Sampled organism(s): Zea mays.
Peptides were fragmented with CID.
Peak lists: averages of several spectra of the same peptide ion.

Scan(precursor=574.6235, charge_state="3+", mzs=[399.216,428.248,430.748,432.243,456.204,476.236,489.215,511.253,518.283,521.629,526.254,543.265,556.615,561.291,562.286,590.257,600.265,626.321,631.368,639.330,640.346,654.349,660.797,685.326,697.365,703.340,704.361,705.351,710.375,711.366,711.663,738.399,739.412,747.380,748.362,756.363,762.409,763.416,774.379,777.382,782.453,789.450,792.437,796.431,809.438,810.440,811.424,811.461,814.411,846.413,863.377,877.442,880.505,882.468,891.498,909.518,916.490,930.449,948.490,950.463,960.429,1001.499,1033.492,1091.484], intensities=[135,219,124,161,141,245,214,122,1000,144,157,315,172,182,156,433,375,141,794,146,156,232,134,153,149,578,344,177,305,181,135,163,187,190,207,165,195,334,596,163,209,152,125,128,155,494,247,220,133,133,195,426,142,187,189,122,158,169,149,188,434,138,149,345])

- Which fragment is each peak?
  518.283 y4, 631.368 y5, 762.409 y6, 877.442 y7, 948.490 y8, 489.215 b4, 590.257 b5, 703.340 b6, 774.379 b7, 960.429 b9, 1091.484 b10, 930.449 y8-H2O, 1001.499 y9-H2O, 685.326 b6-H2O, 756.363 b7-H2O

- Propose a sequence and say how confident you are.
  KAC(+57.02)ETLAADMIETIR - almost certain, 99%

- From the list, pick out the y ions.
  y4, y5, y6, y7 and y8.

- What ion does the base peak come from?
  The peak at m/z 518.283 is y4: the last 4 residues (ETIR), charge 1+.

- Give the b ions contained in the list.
  b4, b5, b6, b7, b9 and b10.

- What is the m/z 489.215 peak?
  m/z 489.215 is assigned as b4, that is, the first 4 residues (KACE), charge 1+.